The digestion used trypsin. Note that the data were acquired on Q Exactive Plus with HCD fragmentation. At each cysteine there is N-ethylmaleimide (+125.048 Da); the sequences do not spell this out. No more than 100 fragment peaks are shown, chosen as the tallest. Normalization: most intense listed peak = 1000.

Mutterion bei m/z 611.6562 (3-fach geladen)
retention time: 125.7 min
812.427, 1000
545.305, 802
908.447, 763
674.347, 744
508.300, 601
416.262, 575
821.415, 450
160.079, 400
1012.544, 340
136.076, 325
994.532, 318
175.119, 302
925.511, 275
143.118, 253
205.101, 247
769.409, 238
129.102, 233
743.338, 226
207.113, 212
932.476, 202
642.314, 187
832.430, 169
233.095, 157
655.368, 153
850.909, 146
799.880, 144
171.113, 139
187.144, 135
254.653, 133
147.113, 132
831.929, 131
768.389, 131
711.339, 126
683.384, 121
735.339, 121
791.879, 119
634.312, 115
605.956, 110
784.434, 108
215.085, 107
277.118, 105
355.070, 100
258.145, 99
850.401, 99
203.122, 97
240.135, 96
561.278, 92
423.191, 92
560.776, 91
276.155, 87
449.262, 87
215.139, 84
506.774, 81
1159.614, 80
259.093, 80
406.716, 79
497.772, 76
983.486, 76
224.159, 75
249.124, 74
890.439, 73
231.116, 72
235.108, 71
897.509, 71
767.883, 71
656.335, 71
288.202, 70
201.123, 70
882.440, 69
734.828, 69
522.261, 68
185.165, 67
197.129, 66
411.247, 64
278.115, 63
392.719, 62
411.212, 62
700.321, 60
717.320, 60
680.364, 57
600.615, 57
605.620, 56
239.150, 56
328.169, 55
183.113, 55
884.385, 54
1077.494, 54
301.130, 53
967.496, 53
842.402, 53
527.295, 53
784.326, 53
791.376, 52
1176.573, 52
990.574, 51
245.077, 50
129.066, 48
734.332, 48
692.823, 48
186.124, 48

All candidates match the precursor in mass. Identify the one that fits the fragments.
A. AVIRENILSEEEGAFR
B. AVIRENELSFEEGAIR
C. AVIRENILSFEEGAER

Final answer: B, AVIRENELSFEEGAIR. Matches among the b and y ions: 4 for A, 17 for B and 4 for C.

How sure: 99%
Matched peaks:
m/z 129.066: int GA
m/z 143.118: a2
m/z 171.113: b2
m/z 175.119: y1
m/z 183.113: int LS-H2O
m/z 201.123: int LS
m/z 207.113: int SF-CO
m/z 235.108: int SF
m/z 249.124: int FE-CO
m/z 259.093: int EE
m/z 277.118: int FE
m/z 288.202: y2
m/z 406.716: b7++
m/z 411.212: y7++
m/z 416.262: y4
m/z 497.772: b9-H2O++
m/z 506.774: b9++
m/z 527.295: y5-H2O
m/z 545.305: y5
m/z 656.335: y6-H2O
m/z 674.347: y6
m/z 683.384: b6
m/z 784.434: a7
m/z 812.427: b7
m/z 821.415: y7
m/z 831.929: y14++
m/z 832.430: y14++ isotope
m/z 890.439: y8-H2O
m/z 908.447: y8
m/z 925.511: b8
m/z 994.532: b9-H2O
m/z 1012.544: b9
m/z 1159.614: b10
Looks chimeric with: QKDWDEVYNFPHVR, 3+, precursor 611.63. Ions: y3 411.247, y4 508.300, y5 655.368, y6 769.409, y7 932.476